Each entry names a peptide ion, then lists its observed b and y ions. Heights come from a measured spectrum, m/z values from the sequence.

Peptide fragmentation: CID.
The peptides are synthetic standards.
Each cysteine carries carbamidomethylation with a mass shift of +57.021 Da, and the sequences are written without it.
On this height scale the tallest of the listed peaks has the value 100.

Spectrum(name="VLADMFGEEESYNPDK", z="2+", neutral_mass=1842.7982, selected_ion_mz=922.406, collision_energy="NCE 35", mz=[284.20,359.19,399.22,473.24,491.21,530.26,584.24,636.30,657.78,677.33,723.33,734.35,780.81,816.33,852.37,863.40,872.87,981.42,992.44,1110.46,1121.48,1167.48,1208.51,1314.55,1371.58,1445.59,1485.62,1560.62,1582.67,1631.65,1697.70], intensity=[1.0,29.0,5.0,22.0,2.0,8.0,2.0,15.0,2.0,21.0,27.0,7.0,1.0,21.0,21.0,18.0,3.0,35.0,10.0,19.0,20.0,100.0,8.0,59.0,23.0,14.0,38.0,15.0,2.0,14.0,5.0], annotation=["b(3)","y(3)","b(4)","y(4)","y(8)++","b(5)","y(10)++","y(5)","y(11)++","b(6)","y(6)","b(7)","y(13)++","y(14)++","y(7)","b(8)","y(15)++","y(8)","b(9)","y(9)","b(10)","y(10)","b(11)","y(11)","b(12)","y(12)","b(13)","y(13)","b(14)","y(14)","b(15)"])

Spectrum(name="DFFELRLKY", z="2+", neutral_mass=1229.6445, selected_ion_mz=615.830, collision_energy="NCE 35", mz=[182.08,263.10,310.18,346.73,404.70,410.17,411.25,423.26,461.25,484.78,525.29,539.21,558.32,579.36,652.30,692.45,808.40,821.49,921.48,968.56,1049.58], intensity=[4.0,42.0,9.0,2.0,1.0,20.0,5.0,10.0,2.0,94.0,18.0,18.0,100.0,30.0,5.0,57.0,36.0,57.0,58.0,48.0,22.0], annotation=["y(1)","b(2)","y(2)","y(5)++","b(6)++","b(3)","y(6)++","y(3)","b(7)++","y(7)++","b(8)++","b(4)","y(8)++","y(4)","b(5)","y(5)","b(6)","y(6)","b(7)","y(7)","b(8)"])

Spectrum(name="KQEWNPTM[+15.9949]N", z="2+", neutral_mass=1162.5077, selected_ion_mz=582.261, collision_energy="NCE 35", mz=[257.16,280.10,381.14,386.20,442.72,478.20,516.23,572.28,592.24,686.33,778.32,783.38,884.43,907.36,1031.46,1035.42], intensity=[2.0,12.0,4.0,5.0,6.0,100.0,17.0,26.0,23.0,73.0,6.0,3.0,19.0,5.0,21.0,1.0], annotation=["b(2)","y(2)","y(3)","b(3)","b(7)++","y(4)","b(8)++","b(4)","y(5)","b(5)","y(6)","b(6)","b(7)","y(7)","b(8)","y(8)"])